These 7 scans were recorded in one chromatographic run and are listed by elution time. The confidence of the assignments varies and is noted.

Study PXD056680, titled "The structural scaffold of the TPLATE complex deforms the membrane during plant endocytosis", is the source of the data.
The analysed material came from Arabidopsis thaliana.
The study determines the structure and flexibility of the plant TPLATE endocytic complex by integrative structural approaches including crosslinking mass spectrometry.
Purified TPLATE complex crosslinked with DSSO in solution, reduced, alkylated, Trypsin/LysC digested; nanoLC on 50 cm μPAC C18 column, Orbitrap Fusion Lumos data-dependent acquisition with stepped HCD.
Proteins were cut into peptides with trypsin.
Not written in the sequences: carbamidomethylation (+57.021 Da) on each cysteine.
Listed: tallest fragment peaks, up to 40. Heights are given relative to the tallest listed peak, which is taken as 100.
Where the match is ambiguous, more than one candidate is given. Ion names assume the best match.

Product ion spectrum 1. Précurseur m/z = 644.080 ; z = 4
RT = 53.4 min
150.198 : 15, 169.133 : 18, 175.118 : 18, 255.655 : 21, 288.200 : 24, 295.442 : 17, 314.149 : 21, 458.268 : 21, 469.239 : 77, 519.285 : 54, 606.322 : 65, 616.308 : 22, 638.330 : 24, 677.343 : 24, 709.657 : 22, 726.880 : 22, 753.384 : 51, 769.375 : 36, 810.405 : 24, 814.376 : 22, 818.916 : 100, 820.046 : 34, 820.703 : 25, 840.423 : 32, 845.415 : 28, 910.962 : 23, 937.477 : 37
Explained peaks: 175.118 is y1, 288.200 is y2, 519.285 is y5, 606.322 is y6, 753.384 is y7, 937.477 is y9, 469.239 is y9++, 840.423 is b10, 677.343 is b15++, 769.375 is b17++, 818.916 is b18++, 910.962 is b20++, 810.405 is b18-NH3++
Assignment: GGGLGGKPSENVGKDPSVPSFSGSSIR - fairly high
Molecular formula: C109H177N33O39; Bond coverage: 9 of 26; Measured neutral mass: 2572.291 Da

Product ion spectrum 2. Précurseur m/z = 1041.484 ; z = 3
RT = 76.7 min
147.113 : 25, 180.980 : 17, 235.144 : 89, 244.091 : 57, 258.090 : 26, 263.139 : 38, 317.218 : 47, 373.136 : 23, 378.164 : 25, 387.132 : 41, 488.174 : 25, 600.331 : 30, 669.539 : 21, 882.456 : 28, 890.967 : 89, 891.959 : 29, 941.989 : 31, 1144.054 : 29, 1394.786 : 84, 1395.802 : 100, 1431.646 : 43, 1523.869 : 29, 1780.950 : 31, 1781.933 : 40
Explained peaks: 147.113 is y1, 317.218 is y3, 600.331 is y6, 1394.786 is y13, 1523.869 is y14, 1780.950 is y16, 890.967 is y16++, 263.139 is b2, 378.164 is b3, 882.456 is y16-NH3++, 235.144 is a2, 244.091 is internal DQ, 258.090 is internal PC, 373.136 is internal DQE, 387.132 is internal PCE, 1395.802 is y13 isotope
Assignment: YVDQEDSSSTETPCEPVTEIVRPADGLK - fairly high
Molecular formula: C131H208N34O52S; Bond coverage: 8 of 27; Measured neutral mass: 3121.430 Da

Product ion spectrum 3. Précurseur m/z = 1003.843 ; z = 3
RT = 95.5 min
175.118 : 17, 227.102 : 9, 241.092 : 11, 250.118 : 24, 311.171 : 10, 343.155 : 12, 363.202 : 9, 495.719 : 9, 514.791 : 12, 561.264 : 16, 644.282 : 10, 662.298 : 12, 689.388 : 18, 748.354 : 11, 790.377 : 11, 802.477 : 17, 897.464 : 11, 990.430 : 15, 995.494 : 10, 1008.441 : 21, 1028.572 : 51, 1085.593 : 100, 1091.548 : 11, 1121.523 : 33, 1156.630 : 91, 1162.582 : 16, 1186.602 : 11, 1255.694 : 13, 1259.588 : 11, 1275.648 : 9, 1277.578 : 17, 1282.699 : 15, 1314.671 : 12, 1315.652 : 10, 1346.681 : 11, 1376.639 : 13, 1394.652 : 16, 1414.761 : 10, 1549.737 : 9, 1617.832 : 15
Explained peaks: 175.118 is y1, 689.388 is y6, 802.477 is y7, 1028.572 is y9, 514.791 is y9++, 1085.593 is y10, 1156.630 is y11, 1255.694 is y12, 1008.441 is b11, 1121.523 is b12, 561.264 is b12++, 1394.652 is b15, 748.354 is b16++, 644.282 is b7-H2O, 990.430 is b11-H2O, 495.719 is b11-H2O++, 1277.578 is b14-H2O, 1376.639 is b15-H2O, 227.102 is internal PE
Assignment: (pyro)-QHPTGSASTTGISSVTTGTVAGPEITQSVVR - fairly high
Molecular formula: C126H209N37O48; Bond coverage: 11 of 30; Measured neutral mass: 3008.507 Da

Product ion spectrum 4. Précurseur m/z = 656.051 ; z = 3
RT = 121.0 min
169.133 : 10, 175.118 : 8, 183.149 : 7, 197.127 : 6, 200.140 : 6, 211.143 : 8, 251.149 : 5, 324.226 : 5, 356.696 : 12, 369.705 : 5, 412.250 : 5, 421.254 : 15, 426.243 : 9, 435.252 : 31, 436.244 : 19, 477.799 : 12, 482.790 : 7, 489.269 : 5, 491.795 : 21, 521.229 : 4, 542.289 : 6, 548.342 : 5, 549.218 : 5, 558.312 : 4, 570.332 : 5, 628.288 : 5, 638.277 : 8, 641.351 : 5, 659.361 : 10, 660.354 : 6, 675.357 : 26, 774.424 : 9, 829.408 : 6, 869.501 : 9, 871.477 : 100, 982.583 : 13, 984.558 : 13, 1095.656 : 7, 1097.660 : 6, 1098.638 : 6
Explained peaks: 175.118 is y1, 489.269 is y4, 675.357 is y5, 774.424 is y6, 871.477 is y7, 436.244 is y7++, 984.558 is y8, 1097.660 is y9, 251.149 is b2, 421.254 is b4, 558.312 is b5, 659.361 is b6, 869.501 is b8, 435.252 is b8++, 982.583 is b9, 491.795 is b9++, 1095.656 is b10, 548.342 is b10++, 641.351 is b6-H2O, 369.705 is b7-H2O++, 426.243 is b8-H2O++, 482.790 is b9-H2O++, 169.133 is internal PV-CO, 183.149 is internal PI-CO, 197.127 is internal PV, 211.143 is internal PI, 324.226 is internal PII
Assignment: HLGLHTPIIIPVWSQVR - low; HIGIHTPIIIPVWSQVR - low
Mass alone cannot separate the I and L versions.
Measured neutral mass: 1965.131 Da

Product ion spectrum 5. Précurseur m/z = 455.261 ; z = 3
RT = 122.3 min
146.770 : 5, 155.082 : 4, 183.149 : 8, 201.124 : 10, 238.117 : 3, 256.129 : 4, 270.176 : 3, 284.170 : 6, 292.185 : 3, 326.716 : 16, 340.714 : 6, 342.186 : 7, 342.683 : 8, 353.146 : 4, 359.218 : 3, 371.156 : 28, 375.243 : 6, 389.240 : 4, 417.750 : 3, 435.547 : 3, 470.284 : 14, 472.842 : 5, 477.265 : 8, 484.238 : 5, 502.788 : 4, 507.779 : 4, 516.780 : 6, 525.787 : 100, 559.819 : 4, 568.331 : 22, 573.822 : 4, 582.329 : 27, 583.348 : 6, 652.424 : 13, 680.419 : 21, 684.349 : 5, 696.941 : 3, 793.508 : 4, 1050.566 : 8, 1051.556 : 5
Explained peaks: 284.170 is y4++, 680.419 is y5, 340.714 is y5++, 1050.566 is y9, 525.787 is y9++, 582.329 is y10++, 201.124 is b2, 684.349 is b7, 516.780 is y9-H2O++, 573.822 is y10-NH3++
Assignment: SLIASPDLYKTR - low
Measured neutral mass: 1362.761 Da

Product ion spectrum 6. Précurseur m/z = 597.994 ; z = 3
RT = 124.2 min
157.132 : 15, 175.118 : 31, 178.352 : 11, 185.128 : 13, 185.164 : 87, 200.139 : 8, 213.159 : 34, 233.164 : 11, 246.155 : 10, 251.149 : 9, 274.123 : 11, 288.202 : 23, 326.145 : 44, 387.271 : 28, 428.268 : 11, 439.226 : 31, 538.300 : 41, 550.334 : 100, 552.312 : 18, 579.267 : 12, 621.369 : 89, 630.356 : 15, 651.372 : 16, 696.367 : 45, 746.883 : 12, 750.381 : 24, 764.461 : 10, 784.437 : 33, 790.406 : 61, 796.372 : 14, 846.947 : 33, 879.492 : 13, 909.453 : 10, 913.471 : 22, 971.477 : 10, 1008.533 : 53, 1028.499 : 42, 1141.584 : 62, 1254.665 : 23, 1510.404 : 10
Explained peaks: 175.118 is y1, 288.202 is y2, 387.271 is y3, 550.334 is y4, 621.369 is y5, 784.437 is y6, 913.471 is y7, 1028.499 is y8, 1141.584 is y9, 1254.665 is y10, 696.367 is y11++, 746.883 is y12++, 790.406 is y13++, 846.947 is y14++, 213.159 is b2, 538.300 is b5, 651.372 is b6, 764.461 is b7, 879.492 is b8, 1008.533 is b9, 185.164 is a2, 251.149 is internal HL, 326.145 is internal STH, 439.226 is internal ISTH
Assignment: VISTHLLDEYAYVLR - high
Molecular formula: C83H130N20O24; Bond coverage: 14 of 14; Measured neutral mass: 1790.960 Da

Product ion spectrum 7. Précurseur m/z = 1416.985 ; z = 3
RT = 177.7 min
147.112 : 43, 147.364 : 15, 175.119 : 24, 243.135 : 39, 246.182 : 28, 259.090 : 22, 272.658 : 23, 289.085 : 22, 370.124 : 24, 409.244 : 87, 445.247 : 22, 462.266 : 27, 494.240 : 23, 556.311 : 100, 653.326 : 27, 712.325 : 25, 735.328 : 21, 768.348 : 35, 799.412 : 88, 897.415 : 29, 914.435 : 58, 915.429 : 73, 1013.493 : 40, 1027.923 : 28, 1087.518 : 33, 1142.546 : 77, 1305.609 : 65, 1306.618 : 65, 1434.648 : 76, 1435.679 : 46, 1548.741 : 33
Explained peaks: 147.112 is y1, 246.182 is y2, 409.244 is y3, 556.311 is y4, 799.412 is y6, 914.435 is y7, 1013.493 is y8, 1142.546 is y9, 1305.609 is y10, 1434.648 is y11, 653.326 is b6, 768.348 is b7, 915.429 is b8, 1087.518 is b10, 897.415 is b8-H2O, 243.135 is internal EL, 259.090 is internal EE, 1306.618 is y10 isotope
Assignment: FGTALYDFTAGGDDELNLTAEEELEIEYEVDGWFYVK - fairly high
Molecular formula: C195H274N40O67; Bond coverage: 14 of 36; Measured neutral mass: 4247.933 Da